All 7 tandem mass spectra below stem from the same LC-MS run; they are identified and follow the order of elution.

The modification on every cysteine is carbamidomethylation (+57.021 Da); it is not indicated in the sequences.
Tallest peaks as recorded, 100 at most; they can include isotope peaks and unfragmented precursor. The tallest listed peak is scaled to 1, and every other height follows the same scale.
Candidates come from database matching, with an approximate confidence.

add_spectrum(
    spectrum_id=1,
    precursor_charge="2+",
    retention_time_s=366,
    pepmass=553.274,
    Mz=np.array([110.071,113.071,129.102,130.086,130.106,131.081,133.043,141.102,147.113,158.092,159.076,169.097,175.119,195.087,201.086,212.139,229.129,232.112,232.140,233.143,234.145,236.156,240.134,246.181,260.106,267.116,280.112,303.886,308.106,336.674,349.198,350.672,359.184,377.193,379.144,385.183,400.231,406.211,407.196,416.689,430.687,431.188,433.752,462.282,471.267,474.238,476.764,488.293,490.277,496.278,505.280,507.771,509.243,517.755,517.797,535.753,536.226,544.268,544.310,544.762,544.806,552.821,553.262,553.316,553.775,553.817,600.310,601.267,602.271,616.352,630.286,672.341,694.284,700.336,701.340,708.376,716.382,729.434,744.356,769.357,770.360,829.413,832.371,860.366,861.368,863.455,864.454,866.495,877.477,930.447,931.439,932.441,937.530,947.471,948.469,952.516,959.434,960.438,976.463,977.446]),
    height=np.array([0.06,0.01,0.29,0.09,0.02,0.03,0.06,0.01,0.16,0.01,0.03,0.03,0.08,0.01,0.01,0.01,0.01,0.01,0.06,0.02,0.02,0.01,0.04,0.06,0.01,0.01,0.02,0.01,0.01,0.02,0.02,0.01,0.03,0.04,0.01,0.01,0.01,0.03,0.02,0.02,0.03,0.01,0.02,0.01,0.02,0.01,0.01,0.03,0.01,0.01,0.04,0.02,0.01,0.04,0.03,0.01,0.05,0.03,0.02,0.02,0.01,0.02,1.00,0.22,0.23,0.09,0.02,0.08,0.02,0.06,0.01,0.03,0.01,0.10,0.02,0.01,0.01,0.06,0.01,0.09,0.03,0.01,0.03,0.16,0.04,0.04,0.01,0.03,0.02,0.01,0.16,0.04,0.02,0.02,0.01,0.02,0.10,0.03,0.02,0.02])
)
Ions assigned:
- 147.113: y1
- 246.181: y2
- 406.211: y3
- 505.280: y4
- 947.471: y8
- 474.238: y8(2+)
- 517.755: y9(2+)
- 159.076: b2
- 601.267: b6
- 700.336: b7
- 350.672: b7(2+)
- 860.366: b8
- 430.687: b8(2+)
- 959.434: b9
- 129.102: y1-H2O
- 130.086: y1-NH3
- 930.447: y8-NH3
- 509.243: y9-NH3(2+)
- 131.081: a2
- 672.341: a7
- 832.371: a8
- 931.439: a9
- 544.268: p-H2O(2+)
- 544.762: p-NH3(2+)
- 133.043: imm C(cam)
- 130.106: y1-H2O M+1
- 431.188: b8(2+) M+1
- 602.271: b6 M+1
- 701.340: b7 M+1
- 861.368: b8 M+1
- 932.441: a9 M+1
- 948.469: y8 M+1
- 960.438: b9 M+1
Best match: ASGNRDVCVK
Assignment confidence: 99%
Formula: C43H76N16O16S | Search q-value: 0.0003 | Species: Homo sapiens

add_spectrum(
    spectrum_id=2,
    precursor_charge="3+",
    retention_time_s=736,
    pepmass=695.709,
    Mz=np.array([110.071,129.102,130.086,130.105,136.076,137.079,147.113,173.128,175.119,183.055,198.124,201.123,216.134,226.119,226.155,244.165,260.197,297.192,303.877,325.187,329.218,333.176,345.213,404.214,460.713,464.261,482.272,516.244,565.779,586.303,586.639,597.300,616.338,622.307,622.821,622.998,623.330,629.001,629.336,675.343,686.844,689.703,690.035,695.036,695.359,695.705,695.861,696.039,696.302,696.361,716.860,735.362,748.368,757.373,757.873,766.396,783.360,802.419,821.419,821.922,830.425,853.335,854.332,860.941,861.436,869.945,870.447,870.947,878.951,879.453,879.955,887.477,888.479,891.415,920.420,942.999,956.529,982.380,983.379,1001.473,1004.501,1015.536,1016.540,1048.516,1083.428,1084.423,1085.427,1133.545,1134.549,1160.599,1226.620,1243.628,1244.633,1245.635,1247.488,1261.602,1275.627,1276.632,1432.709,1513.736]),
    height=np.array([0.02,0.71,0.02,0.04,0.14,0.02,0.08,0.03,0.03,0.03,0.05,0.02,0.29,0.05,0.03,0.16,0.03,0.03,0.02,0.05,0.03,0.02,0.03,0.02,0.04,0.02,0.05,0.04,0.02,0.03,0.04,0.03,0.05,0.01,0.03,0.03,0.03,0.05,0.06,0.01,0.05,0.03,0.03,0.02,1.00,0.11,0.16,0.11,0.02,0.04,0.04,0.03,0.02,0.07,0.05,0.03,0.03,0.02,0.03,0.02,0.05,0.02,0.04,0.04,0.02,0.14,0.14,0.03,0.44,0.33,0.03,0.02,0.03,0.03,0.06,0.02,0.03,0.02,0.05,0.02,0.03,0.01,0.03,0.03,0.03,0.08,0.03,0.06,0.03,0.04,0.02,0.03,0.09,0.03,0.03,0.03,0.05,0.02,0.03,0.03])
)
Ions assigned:
- 147.113: y1
- 244.165: y2
- 345.213: y3
- 482.272: y4
- 597.300: y5
- 783.360: y7
- 920.420: y8
- 460.713: y8(2+)
- 1048.516: y9
- 1244.633: y11
- 622.821: y11(2+)
- 1432.709: y13
- 716.860: y13(2+)
- 766.396: y14(2+)
- 830.425: y16(2+)
- 878.951: y17(2+)
- 586.303: y17(3+)
- 942.999: y18(2+)
- 629.001: y18(3+)
- 201.123: b2
- 329.218: b3
- 802.419: b16(2+)
- 129.102: y1-H2O
- 130.086: y1-NH3
- 226.155: y2-H2O
- 464.261: y4-H2O
- 516.244: y9-NH3(2+)
- 565.779: y10-NH3(2+)
- 1226.620: y11-H2O
- 821.419: y16-H2O(2+)
- 869.945: y17-H2O(2+)
- 173.128: a2
- 689.703: p-H2O(3+)
- 695.705: p(3+)
- 226.119: int. PGA
- 325.187: int. PGAV
- 110.071: imm H
- 130.105: y1-H2O M+1
- 586.639: y17(3+) M+1
- 629.336: y18(3+) M+1
- 690.035: p-H2O(3+) M+1
- 696.039: p(3+) M+1
- 821.922: y16-H2O(2+) M+1
- 870.447: y17-H2O(2+) M+1
- 870.947: y17-H2O(2+) M+2
- 879.453: y17(2+) M+1
- 879.955: y17(2+) M+2
- 1245.635: y11 M+1
Best match: ISKPGAVSTPVKHADDHTPK
Assignment confidence: 99%
Formula: C91H149N27O29 | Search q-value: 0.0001 | Species: Homo sapiens

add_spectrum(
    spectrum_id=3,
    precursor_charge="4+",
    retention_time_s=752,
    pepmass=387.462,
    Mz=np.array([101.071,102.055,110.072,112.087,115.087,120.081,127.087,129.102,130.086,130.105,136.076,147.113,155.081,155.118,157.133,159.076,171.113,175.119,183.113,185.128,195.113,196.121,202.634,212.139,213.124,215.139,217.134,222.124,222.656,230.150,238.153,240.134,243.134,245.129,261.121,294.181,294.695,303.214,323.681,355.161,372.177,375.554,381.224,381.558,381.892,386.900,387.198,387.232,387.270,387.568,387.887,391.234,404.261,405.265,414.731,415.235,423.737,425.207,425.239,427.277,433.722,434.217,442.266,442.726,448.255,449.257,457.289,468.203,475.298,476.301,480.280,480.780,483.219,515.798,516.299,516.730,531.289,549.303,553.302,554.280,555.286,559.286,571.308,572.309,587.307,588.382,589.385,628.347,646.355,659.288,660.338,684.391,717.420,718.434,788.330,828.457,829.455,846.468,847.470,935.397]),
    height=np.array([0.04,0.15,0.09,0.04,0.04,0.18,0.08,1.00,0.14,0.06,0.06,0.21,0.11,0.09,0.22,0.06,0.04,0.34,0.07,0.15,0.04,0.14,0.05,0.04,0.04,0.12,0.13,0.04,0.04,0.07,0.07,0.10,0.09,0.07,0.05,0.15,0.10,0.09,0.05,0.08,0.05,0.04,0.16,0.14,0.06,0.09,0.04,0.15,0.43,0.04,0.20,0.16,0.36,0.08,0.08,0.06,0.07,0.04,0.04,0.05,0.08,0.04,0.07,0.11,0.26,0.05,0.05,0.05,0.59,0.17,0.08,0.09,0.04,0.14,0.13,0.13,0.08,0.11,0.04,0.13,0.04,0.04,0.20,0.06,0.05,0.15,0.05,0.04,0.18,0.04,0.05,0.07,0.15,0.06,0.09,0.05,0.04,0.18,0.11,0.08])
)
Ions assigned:
- 147.113: y1
- 294.181: y2
- 391.234: y3
- 196.121: y3(2+)
- 448.255: y4
- 549.303: y5
- 646.355: y6
- 323.681: y6(2+)
- 129.102: y1-H2O
- 130.086: y1-NH3
- 531.289: y5-H2O
- 628.347: y6-H2O
- 828.457: y8-NH3
- 414.731: y8-NH3(2+)
- 240.134: b2-NH3
- 120.081: b2-H2O(2+)
- 355.161: b3-NH3
- 483.219: b4-NH3
- 442.726: b8-NH3(2+)
- 101.071: a1
- 130.105: y1-H2O M+1
- 415.235: y8-NH3(2+) M+1
- 449.257: y4 M+1
- 829.455: y8-NH3 M+1
Best match: QKDQTTKAPTGPFK
Assignment confidence: 90%
Formula: C68H111N19O22 | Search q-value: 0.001 | Species: Homo sapiens

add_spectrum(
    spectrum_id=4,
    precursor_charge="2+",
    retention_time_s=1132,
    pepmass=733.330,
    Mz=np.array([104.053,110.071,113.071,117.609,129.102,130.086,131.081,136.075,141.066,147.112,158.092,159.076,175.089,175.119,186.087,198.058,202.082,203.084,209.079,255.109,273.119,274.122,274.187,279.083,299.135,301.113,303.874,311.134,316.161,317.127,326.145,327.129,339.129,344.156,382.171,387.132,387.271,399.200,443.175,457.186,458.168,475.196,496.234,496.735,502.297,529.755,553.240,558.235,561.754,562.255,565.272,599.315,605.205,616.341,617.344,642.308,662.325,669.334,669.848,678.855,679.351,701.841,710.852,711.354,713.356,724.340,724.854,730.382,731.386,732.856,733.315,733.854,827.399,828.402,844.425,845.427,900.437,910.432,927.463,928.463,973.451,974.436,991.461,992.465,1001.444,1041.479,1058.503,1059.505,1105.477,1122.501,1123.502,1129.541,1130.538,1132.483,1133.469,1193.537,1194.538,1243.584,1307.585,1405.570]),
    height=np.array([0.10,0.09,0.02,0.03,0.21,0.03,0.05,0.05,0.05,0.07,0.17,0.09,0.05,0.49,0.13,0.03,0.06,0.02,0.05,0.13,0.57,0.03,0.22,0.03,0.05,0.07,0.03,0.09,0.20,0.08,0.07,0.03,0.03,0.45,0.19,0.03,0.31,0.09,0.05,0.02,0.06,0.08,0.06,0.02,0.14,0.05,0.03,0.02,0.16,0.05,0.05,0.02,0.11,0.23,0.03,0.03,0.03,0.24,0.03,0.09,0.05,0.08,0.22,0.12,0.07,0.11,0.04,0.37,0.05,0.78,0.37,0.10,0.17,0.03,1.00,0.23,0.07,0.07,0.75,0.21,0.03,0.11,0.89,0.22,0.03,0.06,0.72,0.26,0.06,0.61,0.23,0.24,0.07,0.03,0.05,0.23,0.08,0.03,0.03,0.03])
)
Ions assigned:
- 175.119: y1
- 274.187: y2
- 387.271: y3
- 502.297: y4
- 616.341: y5
- 730.382: y6
- 844.425: y7
- 991.461: y8
- 496.234: y8(2+)
- 1122.501: y9
- 561.754: y9(2+)
- 1193.537: y10
- 1307.585: y11
- 159.076: b2
- 273.119: b3
- 344.156: b4
- 475.196: b5
- 158.092: y1-NH3
- 599.315: y5-NH3
- 713.356: y6-NH3
- 827.399: y7-NH3
- 927.463: y8-CH4SO
- 973.451: y8-H2O
- 974.436: y8-NH3
- 1058.503: y9-CH4SO
- 1105.477: y9-NH3
- 529.755: y9-CH4SO(2+)
- 553.240: y9-NH3(2+)
- 1129.541: y10-CH4SO
- 1243.584: y11-CH4SO
- 141.066: b2-H2O
- 255.109: b3-H2O
- 326.145: b4-H2O
- 327.129: b4-NH3
- 457.186: b5-H2O
- 458.168: b5-NH3
- 558.235: b6-CH4SO
- 605.205: b6-NH3
- 131.081: a2
- 316.161: a4
- 175.089: int. AM-CO
- 186.087: int. NA
- 202.082: int. SN
- 203.084: int. AM
- 279.083: int. MM[+15.9949]
- 317.127: int. NAM
- 104.053: imm M
- 274.122: b3 M+1
- 496.735: y8(2+) M+1
- 562.255: y9(2+) M+1
- 617.344: y5 M+1
- 731.386: y6 M+1
- 828.402: y7-NH3 M+1
- 845.427: y7 M+1
- 928.463: y8-CH4SO M+1
- 992.465: y8 M+1
- 1059.505: y9-CH4SO M+1
- 1123.502: y9 M+1
- 1130.538: y10-CH4SO M+1
- 1194.538: y10 M+1
Best match: ASNAMM[+15.9949]NNNDLVR
Assignment confidence: 99%
Formula: C56H96N20O22S2 | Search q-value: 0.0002 | Species: Homo sapiens

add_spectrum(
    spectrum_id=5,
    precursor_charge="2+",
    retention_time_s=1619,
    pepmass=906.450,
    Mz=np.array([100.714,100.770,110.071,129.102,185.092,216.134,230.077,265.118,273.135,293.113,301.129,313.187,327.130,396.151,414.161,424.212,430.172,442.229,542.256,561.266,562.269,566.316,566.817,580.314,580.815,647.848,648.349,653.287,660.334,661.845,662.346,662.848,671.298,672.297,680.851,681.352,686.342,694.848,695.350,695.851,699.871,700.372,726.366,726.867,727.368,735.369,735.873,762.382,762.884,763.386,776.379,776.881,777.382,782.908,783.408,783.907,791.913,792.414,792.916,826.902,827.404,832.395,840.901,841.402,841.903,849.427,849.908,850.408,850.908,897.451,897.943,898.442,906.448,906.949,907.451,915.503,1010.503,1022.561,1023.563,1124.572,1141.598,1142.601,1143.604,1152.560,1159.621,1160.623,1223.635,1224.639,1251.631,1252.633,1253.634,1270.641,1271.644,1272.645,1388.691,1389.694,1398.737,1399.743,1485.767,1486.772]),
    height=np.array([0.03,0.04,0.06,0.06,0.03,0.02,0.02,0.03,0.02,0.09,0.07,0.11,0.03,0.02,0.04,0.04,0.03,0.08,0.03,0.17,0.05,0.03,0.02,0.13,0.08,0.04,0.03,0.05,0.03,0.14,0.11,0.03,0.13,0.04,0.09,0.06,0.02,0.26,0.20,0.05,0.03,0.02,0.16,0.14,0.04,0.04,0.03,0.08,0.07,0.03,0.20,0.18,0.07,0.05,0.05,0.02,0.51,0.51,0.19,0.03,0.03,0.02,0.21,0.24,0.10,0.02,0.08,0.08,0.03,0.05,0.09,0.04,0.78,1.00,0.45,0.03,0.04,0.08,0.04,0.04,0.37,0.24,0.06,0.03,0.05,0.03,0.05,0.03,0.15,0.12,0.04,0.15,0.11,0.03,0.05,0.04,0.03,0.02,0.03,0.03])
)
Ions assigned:
- 561.266: y4
- 660.334: y5
- 915.503: y7
- 1141.598: y9
- 1270.641: y10
- 1398.737: y11
- 699.871: y11(2+)
- 1485.767: y12
- 791.913: y13(2+)
- 849.427: y14(2+)
- 230.077: b3
- 327.130: b4
- 414.161: b5
- 542.256: b6
- 671.298: b7
- 1152.560: b11
- 1251.631: b12
- 1388.691: b13
- 694.848: b13(2+)
- 776.379: b14(2+)
- 840.901: b15(2+)
- 1124.572: y9-NH3
- 782.908: y13-H2O(2+)
- 396.151: b5-H2O
- 653.287: b7-H2O
- 686.342: b13-NH3(2+)
- 832.395: b15-NH3(2+)
- 1223.635: a12
- 897.451: p-H2O(2+)
- 897.943: p-NH3(2+)
- 906.448: p(2+)
- 185.092: int. PS
- 216.134: int. SK
- 265.118: int. YE-CO
- 273.135: int. HY-CO
- 293.113: int. YE
- 301.129: int. HY
- 313.187: int. PSK
- 430.172: int. HYE
- 442.229: int. PSKE
- 110.071: imm H
- 562.269: y4 M+1
- 672.297: b7 M+1
- 695.350: b13(2+) M+1
- 695.851: b13(2+) M+2
- 700.372: y11(2+) M+1
- 776.881: b14(2+) M+1
- 777.382: b14(2+) M+2
- 783.408: y13-H2O(2+) M+1
- 783.907: y13-H2O(2+) M+2
- 792.414: y13(2+) M+1
- 792.916: y13(2+) M+2
- 841.402: b15(2+) M+1
- 841.903: b15(2+) M+2
- 898.442: p-NH3(2+) M+1
- 906.949: p(2+) M+1
- 907.451: p(2+) M+2
- 1142.601: y9 M+1
- 1143.604: y9 M+2
- 1224.639: a12 M+1
- 1252.633: b12 M+1
- 1253.634: b12 M+2
- 1271.644: y10 M+1
- 1272.645: y10 M+2
- 1389.694: b13 M+1
- 1399.743: y11 M+1
- 1486.772: y12 M+1
Best match: GGDPSKEPERVVHYEI
Assignment confidence: 99%
Formula: C79H122N22O27 | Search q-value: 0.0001 | Species: Homo sapiens

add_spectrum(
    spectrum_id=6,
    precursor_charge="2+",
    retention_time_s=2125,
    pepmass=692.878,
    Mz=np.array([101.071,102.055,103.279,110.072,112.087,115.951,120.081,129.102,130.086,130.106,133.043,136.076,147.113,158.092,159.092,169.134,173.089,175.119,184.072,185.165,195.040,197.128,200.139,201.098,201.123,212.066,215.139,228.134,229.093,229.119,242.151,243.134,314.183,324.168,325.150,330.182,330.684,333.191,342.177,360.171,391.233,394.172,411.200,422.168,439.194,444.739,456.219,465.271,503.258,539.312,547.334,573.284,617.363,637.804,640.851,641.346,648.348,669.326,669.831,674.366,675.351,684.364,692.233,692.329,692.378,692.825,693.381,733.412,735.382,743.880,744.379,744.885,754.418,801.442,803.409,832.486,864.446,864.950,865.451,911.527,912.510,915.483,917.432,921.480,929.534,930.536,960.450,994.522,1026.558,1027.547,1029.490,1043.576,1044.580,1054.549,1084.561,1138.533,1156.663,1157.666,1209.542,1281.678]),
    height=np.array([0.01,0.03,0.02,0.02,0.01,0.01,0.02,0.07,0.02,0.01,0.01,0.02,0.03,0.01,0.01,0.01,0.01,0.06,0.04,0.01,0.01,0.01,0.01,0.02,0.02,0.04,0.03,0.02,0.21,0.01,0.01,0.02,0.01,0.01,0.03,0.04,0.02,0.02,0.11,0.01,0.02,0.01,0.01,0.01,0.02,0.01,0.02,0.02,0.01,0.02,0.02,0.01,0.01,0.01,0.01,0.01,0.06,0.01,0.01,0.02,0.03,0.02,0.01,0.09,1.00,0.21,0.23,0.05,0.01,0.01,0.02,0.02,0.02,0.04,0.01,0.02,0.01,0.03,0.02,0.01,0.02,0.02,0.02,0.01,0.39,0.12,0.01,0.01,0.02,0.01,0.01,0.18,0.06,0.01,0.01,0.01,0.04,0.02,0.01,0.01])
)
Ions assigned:
- 147.113: y1
- 391.233: y3
- 547.334: y4
- 733.412: y5
- 832.486: y6
- 929.534: y7
- 465.271: y7(2+)
- 1043.576: y8
- 1156.663: y9
- 229.093: b2
- 342.177: b3
- 456.219: b4
- 994.522: b8
- 129.102: y1-H2O
- 130.086: y1-NH3
- 912.510: y7-NH3
- 1026.558: y8-NH3
- 212.066: b2-NH3
- 324.168: b3-H2O
- 325.150: b3-NH3
- 439.194: b4-NH3
- 201.098: a2
- 314.183: a3
- 684.364: p-NH3(2+)
- 169.134: int. PV-CO
- 197.128: int. PV
- 200.139: int. NL-CO
- 228.134: int. NL
- 539.312: int. PVWR
- 112.087: imm R-NH3
- 120.081: imm F
- 159.092: imm W
- 130.106: y1-H2O M+1
- 930.536: y7 M+1
- 1044.580: y8 M+1
- 1157.666: y9 M+1
Best match: NNLNPVWRPFK
Assignment confidence: 99%
Formula: C65H97N19O15 | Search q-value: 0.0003 | Species: Homo sapiens

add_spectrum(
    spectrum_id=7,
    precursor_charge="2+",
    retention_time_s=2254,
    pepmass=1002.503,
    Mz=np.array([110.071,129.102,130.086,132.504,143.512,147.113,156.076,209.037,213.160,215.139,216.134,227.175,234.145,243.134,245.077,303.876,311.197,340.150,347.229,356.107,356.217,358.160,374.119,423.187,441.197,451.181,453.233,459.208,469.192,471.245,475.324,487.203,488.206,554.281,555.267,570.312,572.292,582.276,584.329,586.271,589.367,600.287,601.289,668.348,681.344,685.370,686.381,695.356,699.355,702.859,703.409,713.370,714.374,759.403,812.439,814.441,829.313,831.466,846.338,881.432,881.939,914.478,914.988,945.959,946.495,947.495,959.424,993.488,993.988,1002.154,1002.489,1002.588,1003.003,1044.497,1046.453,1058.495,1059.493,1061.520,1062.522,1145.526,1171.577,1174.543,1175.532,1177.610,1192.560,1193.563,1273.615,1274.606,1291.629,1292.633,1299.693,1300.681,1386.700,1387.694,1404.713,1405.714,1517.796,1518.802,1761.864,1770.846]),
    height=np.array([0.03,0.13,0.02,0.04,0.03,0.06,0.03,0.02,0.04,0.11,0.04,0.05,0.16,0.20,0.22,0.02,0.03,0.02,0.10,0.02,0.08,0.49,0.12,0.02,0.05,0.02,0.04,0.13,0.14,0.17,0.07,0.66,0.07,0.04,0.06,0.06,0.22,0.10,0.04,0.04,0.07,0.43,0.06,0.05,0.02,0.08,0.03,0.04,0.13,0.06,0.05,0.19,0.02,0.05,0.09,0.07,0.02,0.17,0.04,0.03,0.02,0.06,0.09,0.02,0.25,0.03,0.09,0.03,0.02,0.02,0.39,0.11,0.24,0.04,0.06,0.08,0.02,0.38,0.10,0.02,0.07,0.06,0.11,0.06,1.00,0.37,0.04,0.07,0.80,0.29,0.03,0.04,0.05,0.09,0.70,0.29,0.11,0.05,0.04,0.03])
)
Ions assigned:
- 147.113: y1
- 234.145: y2
- 347.229: y3
- 475.324: y4
- 589.367: y5
- 703.409: y6
- 831.466: y7
- 946.495: y8
- 1061.520: y9
- 1192.560: y10
- 1291.629: y11
- 1404.713: y12
- 702.859: y12(2+)
- 1517.796: y13
- 759.403: y13(2+)
- 1761.864: y15
- 881.432: y15(2+)
- 945.959: y16(2+)
- 243.134: b2
- 358.160: b3
- 487.203: b4
- 600.287: b5
- 713.370: b6
- 812.439: b7
- 1770.846: b15
- 129.102: y1-H2O
- 130.086: y1-NH3
- 216.134: y2-H2O
- 814.441: y7-NH3
- 1044.497: y9-NH3
- 1174.543: y10-H2O
- 1175.532: y10-NH3
- 1273.615: y11-H2O
- 1274.606: y11-NH3
- 1386.700: y12-H2O
- 1387.694: y12-NH3
- 340.150: b3-H2O
- 469.192: b4-H2O
- 582.276: b5-H2O
- 695.356: b6-H2O
- 215.139: a2
- 459.208: a4
- 572.292: a5
- 993.488: p-H2O(2+)
- 213.160: int. LV
- 227.175: int. IL
- 245.077: int. ED
- 356.107: int. EDE-H2O
- 356.217: int. EIL
- 374.119: int. EDE
- 471.245: int. DEIL
- 488.206: b4 M+1
- 601.289: b5 M+1
- 714.374: b6 M+1
- 881.939: y15(2+) M+1
- 947.495: y8 M+1
- 993.988: p-H2O(2+) M+1
- 1062.522: y9 M+1
- 1193.563: y10 M+1
- 1292.633: y11 M+1
- 1405.714: y12 M+1
- 1518.802: y13 M+1
Best match: LEDEILVMDDQNNKLSK
Assignment confidence: 99%
Formula: C84H142N22O32S | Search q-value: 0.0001 | Species: Homo sapiens

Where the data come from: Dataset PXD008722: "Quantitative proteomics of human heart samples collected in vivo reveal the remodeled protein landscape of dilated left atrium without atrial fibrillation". Material from Homo sapiens was analysed. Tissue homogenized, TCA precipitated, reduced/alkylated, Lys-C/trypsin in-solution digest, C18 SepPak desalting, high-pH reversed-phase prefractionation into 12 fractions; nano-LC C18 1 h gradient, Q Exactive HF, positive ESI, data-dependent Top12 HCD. Recorded for this sample: material: right atrium biopsy; clinical group: mitral valve regurgitation; fraction: 6. Digestion: trypsin. Fragmentation: HCD.